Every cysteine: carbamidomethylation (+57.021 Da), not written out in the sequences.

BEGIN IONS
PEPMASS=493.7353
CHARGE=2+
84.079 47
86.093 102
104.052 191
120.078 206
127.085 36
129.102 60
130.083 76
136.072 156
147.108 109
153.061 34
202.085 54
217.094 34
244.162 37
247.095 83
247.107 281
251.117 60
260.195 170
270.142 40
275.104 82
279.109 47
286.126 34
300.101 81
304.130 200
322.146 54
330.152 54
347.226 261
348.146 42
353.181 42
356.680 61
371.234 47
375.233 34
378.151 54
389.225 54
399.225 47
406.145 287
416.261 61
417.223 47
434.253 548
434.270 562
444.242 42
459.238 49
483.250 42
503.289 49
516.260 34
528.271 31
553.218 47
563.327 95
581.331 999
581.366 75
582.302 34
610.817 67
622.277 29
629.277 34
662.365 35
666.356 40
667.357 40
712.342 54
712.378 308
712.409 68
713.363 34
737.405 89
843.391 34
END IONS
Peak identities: 260.195 y2 +LK, 347.226 y3 +S, 434.253 y4 +S, 581.331 y5 +F, 712.378 y6 +M, 275.104 b2 +(pyro)-QY, 406.145 b3 +M, 553.218 b4 +F, 129.102 y1-H2O, 563.327 y5-H2O, 247.107 a2, 378.151 a3, 104.052 imm M, 120.078 imm F
Best candidate: (pyro)-QYMFSSLK
Estimated confidence: 0.99
Molecular formula: C46H67N9O13S
Monoisotopic mass: 985.4579 Da
Bonds covered: 5 of 7
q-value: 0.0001
Protein: X-ray repair cross-complementing protein 5 (XRCC5, P13010)
Species: Homo sapiens
Observed mass: 985.456 Da

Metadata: Material from Homo sapiens was analysed. Digestion: trypsin. Spectrometer: TripleTOF 5600.